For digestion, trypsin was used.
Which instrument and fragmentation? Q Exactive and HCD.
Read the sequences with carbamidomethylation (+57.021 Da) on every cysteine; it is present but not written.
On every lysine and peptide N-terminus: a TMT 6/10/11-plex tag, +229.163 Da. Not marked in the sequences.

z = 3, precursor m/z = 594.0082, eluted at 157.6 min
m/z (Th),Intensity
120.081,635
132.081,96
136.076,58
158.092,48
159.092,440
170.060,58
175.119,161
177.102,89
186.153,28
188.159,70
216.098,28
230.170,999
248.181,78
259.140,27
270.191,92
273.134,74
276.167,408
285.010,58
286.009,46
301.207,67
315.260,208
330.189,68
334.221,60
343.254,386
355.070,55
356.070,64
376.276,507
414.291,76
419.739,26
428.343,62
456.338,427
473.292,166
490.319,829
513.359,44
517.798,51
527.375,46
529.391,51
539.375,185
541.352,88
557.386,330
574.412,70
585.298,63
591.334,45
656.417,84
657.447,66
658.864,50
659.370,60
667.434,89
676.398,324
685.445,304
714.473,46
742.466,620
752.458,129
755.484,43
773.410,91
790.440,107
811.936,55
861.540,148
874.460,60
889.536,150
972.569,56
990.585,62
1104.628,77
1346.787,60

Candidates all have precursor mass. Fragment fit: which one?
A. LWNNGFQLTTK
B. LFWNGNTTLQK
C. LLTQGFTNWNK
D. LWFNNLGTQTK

LLTQGFTNWNK, listed as C.

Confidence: 0.99
Fragment assignments: [(120.081, "imm(F)"), (159.092, "imm(W)"), (216.098, "internal-TN"), (230.170, "cleaved tag"), (315.260, "a1"), (330.189, "y3-NH3²⁺"), (343.254, "b1"), (376.276, "y1"), (428.343, "a2"), (456.338, "b2"), (473.292, "y2-NH3"), (490.319, "y2"), (529.391, "a3"), (539.375, "b3-H2O"), (557.386, "b3"), (657.447, "a4"), (659.370, "y3-NH3"), (667.434, "b4-H2O"), (676.398, "y3"), (685.445, "b4"), (714.473, "a5"), (742.466, "b5"), (773.410, "y4-NH3"), (790.440, "y4"), (861.540, "a6"), (874.460, "y5-NH3"), (889.536, "b6"), (972.569, "b7-H2O"), (990.585, "b7"), (1104.628, "b8")]
Likely interfering peptide: ALLEVLGRLPPDTR [z=3] - y1 175.119, y2 276.167, b2 414.291, b3 527.375, y5 585.298, b4 656.417, b5 755.484